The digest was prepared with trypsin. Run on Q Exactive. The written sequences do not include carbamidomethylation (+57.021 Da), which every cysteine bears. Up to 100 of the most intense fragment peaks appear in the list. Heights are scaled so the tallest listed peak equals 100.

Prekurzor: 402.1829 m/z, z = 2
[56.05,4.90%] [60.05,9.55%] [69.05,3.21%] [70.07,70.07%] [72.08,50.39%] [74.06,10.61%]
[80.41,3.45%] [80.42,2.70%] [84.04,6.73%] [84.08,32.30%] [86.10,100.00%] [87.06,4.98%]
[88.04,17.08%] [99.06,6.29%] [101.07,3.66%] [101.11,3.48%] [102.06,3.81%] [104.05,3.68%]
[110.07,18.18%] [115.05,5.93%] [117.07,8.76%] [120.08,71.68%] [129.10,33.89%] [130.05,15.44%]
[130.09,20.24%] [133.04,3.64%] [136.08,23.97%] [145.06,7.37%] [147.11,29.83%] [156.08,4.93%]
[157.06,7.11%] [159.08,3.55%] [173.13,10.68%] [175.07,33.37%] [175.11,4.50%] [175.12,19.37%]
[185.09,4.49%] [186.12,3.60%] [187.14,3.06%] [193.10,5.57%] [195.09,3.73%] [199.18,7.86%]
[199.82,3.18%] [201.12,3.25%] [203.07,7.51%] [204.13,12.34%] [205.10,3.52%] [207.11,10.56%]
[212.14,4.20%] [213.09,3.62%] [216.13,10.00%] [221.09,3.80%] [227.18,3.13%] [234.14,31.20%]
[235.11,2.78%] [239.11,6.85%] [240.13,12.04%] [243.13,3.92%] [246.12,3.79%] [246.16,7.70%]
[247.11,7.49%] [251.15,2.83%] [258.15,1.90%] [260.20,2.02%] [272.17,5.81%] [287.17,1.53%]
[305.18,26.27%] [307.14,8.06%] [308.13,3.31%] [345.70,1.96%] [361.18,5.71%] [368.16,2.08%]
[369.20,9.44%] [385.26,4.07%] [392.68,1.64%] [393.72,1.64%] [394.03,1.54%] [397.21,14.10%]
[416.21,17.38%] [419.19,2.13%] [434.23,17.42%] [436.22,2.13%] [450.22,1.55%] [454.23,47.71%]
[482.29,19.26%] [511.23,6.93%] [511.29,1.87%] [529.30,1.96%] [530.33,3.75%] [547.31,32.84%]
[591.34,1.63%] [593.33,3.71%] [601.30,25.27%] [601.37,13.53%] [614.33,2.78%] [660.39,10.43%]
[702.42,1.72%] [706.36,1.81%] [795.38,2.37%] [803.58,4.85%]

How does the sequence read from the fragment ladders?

The precursor m/z of 402.1829 at charge 2+ translates to a neutral mass of 802.351 Da.

We read the y series from the C-terminus, starting from water plus a proton (19.018):
y1 147.11: +128.09 = K
y2 234.14: +87.03 = S
y3 397.21: +163.07 = Y
y4 454.23: +57.02 = G
y5 601.30: +147.07 = F
Delta mass, final y ion to intact peptide (MH+): 202.06 = a gap that fits A + M, or D + S (order open)

Result: [202.06 Da]FGYSK, incomplete where a mass is shown.

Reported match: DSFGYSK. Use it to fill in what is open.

202.06 = DS (calculated 202.059)
Peptide mass: 802.350 Da (calculated).

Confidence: very high
Fragment annotation: 147.11 y1; 234.14 y2; 397.21 y3; 454.23 y4; 601.30 y5; 203.07 b2; 129.10 y1-18; 130.09 y1-17; 216.13 y2-18; 436.22 y4-18; 88.04 a1; 175.07 a2; 308.13 int GYS; 368.16 int FGY; 60.05 Imm-S; 84.08 Imm-K-17; 101.11 Imm-K; 120.08 Imm-F; 136.08 Imm-Y
Apparently also in the isolation window: GSLLETGK, 2+, precursor 402.73. Ions: 145.06 b2; 204.13 y2; 258.15 b3; 305.18 y3; 434.23 y4; 547.31 y5; 660.39 y6